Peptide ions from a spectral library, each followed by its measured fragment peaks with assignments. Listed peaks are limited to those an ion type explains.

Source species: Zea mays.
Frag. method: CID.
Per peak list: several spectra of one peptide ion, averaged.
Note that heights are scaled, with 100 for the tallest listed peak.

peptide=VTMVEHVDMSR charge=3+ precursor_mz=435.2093
BEGIN PEAKS
pic 201.120 / 4 [b2]
pic 237.132 / 3 [int(HV)]
pic 247.069 / 4 [int(DM)]
pic 267.104 / 13 [int(EH)]
pic 360.148 / 5 [int(MVE)]
pic 372.669 / 47 [y6++]
pic 376.156 / 4 [y3-NH3]
pic 393.184 / 29 [y3]
pic 394.192 / 7 [y3 iso1]
pic 428.183 / 10 [y7-H2O++]
pic 428.684 / 15 [y7-NH3++]
pic 437.195 / 11 [y7++]
pic 461.204 / 6 [int(TMVE)]
pic 481.194 / 5 [int(EHVD)]
pic 483.196 / 6 [int(HVDM)]
pic 486.723 / 17 [y8++]
pic 508.210 / 58 [y4]
pic 552.241 / 33 [y9++]
pic 589.269 / 6 [y5-H2O]
pic 594.258 / 3 [y10-NH3++]
pic 602.767 / 26 [y10++]
pic 607.275 / 100 [y5]
pic 697.314 / 8 [b6]
pic 727.317 / 8 [y6-NH3]
pic 744.334 / 87 [y6]
pic 855.369 / 11 [y7-H2O]
pic 873.376 / 94 [y7]
pic 972.444 / 83 [y8]
pic 1103.478 / 4 [y9]
END PEAKS
Chance of being right: 99%

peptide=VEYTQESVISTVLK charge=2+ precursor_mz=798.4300
BEGIN PEAKS
pic 229.113 / 26 [b2]
pic 392.174 / 29 [b3]
pic 460.308 / 18 [y4]
pic 475.210 / 22 [b4-H2O]
pic 493.223 / 26 [b4]
pic 547.337 / 60 [y5]
pic 552.311 / 15 [y10++]
pic 603.268 / 12 [b5-H2O]
pic 621.277 / 24 [b5]
pic 660.419 / 60 [y6]
pic 675.358 / 26 [y12-H2O++]
pic 675.859 / 28 [y12-H2O++ iso1]
pic 684.365 / 47 [y12++]
pic 750.321 / 27 [b6]
pic 759.488 / 37 [y7]
pic 789.414 / 29 [precursor-H2O++]
pic 789.911 / 32 [precursor-NH3++]
pic 846.517 / 100 [y8]
pic 918.406 / 17 [b8-H2O]
pic 975.558 / 98 [y9]
pic 1103.614 / 49 [y10]
pic 1204.663 / 41 [y11]
pic 1367.726 / 20 [y12]
END PEAKS
Chance of being right: 99%

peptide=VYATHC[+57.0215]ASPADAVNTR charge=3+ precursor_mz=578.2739
BEGIN PEAKS
pic 235.140 / 11 [a2]
pic 390.203 / 22 [y3]
pic 422.212 / 33 [y8++]
pic 436.681 / 10 [b8-H2O++]
pic 445.686 / 9 [b8++]
pic 489.270 / 37 [y4]
pic 494.216 / 8 [b9++]
pic 560.306 / 49 [y5]
pic 587.243 / 9 [b11++]
pic 649.788 / 15 [y12++]
pic 675.331 / 100 [y6]
pic 700.312 / 13 [y13++]
pic 726.823 / 8 [y14-H2O++]
pic 727.315 / 10 [y14-NH3++]
pic 732.300 / 11 [b6]
pic 735.829 / 55 [y14++]
pic 746.367 / 71 [y7]
pic 803.337 / 23 [b7]
pic 808.352 / 8 [y15-H2O++]
pic 817.362 / 42 [y15++]
pic 825.411 / 6 [y8-H2O]
pic 826.401 / 6 [y8-H2O iso1]
pic 843.419 / 85 [y8]
pic 862.374 / 8 [a8]
pic 872.360 / 34 [b8-H2O]
pic 890.370 / 67 [b8]
pic 930.449 / 17 [y9]
pic 1001.485 / 11 [y10]
pic 1161.516 / 10 [y11]
END PEAKS
Chance of being right: 99%